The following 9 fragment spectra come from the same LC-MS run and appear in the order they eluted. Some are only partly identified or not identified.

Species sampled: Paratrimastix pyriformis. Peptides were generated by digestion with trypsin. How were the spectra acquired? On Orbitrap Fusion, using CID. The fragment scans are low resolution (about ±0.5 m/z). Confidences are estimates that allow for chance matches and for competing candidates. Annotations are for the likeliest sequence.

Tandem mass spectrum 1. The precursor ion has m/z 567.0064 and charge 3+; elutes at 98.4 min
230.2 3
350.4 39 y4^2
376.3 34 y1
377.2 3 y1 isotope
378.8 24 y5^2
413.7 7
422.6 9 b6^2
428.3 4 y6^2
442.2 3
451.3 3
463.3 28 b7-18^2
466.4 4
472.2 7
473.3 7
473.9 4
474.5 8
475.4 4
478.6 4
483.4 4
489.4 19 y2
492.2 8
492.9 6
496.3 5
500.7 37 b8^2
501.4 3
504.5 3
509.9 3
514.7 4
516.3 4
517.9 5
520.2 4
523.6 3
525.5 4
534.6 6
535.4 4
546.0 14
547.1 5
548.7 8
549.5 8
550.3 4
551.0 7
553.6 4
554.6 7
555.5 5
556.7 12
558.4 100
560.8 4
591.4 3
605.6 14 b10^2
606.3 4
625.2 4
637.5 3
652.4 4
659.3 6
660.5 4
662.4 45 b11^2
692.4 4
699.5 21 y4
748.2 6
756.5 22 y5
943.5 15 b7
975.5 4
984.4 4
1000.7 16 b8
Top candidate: [TMT6plex]-SPQ[Deamidated]EATVGPILK[TMT6plex]
How sure: fairly confident
Chemical formula: C71[13C]8H133N15[15N]2O23
Error: +0.3 ppm
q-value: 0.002

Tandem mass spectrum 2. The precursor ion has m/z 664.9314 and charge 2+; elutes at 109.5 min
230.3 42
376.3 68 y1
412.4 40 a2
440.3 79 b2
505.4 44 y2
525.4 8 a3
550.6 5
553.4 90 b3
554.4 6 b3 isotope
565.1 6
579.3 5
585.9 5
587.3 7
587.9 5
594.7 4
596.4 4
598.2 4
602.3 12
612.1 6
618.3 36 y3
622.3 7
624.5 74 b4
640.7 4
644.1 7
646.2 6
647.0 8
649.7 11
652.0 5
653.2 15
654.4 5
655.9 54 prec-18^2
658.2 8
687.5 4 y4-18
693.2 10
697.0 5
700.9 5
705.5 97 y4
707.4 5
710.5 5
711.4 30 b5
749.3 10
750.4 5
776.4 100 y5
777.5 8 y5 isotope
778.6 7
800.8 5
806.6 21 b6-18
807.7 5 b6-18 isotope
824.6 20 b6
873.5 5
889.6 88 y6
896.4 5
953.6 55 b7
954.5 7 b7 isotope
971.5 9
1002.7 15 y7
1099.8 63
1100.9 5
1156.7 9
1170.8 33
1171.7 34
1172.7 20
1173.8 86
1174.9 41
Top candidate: [TMT6plex]-PILASLEK[TMT6plex]
How sure: confident
Chemical formula: C56[13C]8H111N11[15N]2O16
Error: +0.1 ppm
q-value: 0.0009

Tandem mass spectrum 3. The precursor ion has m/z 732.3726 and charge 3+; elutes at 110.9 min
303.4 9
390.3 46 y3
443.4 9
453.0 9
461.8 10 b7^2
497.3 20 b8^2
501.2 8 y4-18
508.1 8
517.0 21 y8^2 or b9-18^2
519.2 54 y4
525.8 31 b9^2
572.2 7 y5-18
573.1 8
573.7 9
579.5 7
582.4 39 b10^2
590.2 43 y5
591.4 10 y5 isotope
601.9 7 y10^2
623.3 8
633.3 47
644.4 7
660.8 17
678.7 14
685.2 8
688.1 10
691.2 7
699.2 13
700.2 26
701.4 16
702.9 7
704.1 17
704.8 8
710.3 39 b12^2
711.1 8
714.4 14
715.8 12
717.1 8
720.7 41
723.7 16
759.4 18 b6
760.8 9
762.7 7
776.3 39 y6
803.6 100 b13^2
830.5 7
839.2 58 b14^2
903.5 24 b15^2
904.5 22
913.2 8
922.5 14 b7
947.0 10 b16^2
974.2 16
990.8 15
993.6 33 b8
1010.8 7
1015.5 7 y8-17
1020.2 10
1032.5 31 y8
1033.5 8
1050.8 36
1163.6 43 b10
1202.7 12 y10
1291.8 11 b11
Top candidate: [TMT6plex]-GGSTLNYAGIQQWAESQR
How sure: confident
Chemical formula: C92[13C]4H148N27[15N]O31
Error: -0.5 ppm
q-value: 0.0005

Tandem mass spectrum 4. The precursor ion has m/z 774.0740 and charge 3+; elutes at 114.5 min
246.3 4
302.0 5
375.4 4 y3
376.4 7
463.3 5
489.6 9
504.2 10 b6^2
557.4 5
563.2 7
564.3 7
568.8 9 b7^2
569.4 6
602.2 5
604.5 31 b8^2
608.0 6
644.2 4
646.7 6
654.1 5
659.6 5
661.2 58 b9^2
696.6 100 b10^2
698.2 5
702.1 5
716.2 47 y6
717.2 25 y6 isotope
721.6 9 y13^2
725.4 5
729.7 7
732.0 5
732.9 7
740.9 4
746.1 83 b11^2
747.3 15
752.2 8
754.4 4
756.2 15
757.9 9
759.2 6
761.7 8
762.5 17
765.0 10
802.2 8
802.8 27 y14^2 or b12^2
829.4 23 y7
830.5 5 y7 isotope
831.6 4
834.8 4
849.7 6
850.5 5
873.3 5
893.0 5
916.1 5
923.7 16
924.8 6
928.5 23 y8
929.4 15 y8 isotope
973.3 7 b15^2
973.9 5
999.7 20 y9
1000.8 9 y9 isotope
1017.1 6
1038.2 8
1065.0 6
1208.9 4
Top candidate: [TMT6plex]-TRDIYEEAIAVLPEDEAR picked at isotope +1
How sure: confident
Chemical formula: C98[13C]4H164N25[15N]O35
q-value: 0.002

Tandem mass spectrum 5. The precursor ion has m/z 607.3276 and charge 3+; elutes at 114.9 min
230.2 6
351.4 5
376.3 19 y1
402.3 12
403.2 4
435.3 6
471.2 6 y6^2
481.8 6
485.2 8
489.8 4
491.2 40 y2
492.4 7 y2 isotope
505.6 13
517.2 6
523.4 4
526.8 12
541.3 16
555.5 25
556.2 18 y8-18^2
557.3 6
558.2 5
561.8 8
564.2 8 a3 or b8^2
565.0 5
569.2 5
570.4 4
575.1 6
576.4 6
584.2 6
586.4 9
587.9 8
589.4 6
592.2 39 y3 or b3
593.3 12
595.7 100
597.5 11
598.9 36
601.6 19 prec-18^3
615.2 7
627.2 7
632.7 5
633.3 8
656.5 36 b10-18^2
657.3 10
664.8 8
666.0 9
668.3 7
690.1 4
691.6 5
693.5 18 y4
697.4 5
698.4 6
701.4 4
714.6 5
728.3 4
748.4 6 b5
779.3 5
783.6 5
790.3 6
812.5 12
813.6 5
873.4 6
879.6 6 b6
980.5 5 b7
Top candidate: [TMT6plex]-TNFVGMTFTTDK[TMT6plex]
How sure: confident
Chemical formula: C76[13C]8H132N16[15N]2O24S
Error: +1.0 ppm
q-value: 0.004

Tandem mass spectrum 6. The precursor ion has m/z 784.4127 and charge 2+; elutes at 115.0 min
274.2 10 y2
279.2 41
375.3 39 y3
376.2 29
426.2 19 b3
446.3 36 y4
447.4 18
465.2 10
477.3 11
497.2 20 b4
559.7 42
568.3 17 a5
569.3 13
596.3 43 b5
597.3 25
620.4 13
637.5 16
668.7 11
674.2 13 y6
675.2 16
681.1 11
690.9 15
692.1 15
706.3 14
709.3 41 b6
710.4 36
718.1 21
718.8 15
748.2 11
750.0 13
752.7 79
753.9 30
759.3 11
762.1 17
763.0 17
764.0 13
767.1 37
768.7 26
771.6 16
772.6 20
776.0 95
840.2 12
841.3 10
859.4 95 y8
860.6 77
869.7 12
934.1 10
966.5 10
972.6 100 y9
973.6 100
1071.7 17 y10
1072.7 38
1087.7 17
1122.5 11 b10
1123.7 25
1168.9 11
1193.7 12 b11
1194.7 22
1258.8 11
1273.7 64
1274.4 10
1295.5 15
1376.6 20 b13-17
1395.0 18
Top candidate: FYDAVLANDLATVR
How sure: confident
Chemical formula: C71H110N18O22
Error: +4.2 ppm
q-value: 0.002

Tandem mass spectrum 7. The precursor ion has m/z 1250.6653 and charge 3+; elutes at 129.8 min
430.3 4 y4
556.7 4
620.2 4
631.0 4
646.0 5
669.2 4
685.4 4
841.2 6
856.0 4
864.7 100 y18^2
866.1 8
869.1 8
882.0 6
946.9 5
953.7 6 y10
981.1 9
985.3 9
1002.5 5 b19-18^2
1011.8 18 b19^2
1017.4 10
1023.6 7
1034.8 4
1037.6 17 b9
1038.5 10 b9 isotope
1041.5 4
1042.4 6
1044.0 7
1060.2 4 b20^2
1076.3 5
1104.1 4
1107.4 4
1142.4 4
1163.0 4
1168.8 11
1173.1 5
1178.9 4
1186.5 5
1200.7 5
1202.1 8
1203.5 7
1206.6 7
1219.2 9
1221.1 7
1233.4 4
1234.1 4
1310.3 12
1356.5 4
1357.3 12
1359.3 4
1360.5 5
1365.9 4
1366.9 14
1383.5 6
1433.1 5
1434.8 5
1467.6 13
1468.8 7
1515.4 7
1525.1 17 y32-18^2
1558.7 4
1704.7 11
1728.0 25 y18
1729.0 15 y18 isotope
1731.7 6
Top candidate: [TMT6plex]-STPAPGTPVPTEPTGTGMLPPPTPATLAQGPVASAPR picked at isotope +1
How sure: tentative

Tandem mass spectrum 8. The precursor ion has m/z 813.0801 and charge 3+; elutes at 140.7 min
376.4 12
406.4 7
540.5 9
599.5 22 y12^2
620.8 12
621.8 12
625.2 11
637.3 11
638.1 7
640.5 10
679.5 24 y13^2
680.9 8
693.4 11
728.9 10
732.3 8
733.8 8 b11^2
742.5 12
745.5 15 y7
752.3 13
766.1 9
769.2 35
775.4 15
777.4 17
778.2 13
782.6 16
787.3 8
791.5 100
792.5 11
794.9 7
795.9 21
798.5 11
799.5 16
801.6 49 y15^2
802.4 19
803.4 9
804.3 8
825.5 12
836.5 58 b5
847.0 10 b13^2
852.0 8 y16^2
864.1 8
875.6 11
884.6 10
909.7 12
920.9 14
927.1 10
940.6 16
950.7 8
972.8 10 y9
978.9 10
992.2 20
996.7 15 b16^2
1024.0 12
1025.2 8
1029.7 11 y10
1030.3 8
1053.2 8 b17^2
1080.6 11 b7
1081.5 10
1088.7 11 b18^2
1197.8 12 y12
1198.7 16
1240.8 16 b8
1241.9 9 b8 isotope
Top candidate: [TMT6plex]-VC[Carbamidomethyl]M[Oxidation]VTPFC[Carbamidomethyl]PAGNLDALIASR
How sure: fairly confident
Chemical formula: C102[13C]4H174N27[15N]O31S3
Error: +0.7 ppm
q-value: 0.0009

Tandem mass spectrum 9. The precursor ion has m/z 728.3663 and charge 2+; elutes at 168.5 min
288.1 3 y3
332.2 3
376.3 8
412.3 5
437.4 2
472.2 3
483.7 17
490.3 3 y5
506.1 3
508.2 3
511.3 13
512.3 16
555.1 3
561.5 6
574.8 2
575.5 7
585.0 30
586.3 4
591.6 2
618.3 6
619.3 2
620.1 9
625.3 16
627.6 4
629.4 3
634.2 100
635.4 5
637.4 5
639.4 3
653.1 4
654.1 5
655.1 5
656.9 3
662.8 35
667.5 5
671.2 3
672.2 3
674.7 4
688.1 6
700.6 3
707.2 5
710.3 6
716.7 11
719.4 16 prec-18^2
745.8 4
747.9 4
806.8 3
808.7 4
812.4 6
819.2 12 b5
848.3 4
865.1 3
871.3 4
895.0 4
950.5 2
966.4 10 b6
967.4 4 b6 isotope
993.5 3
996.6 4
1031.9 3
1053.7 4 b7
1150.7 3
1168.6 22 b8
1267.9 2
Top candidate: [TMT6plex]-ELSEMFSDVGL
How sure: fairly confident
Chemical formula: C61[13C]4H103N12[15N]O22S
Error: +1.0 ppm
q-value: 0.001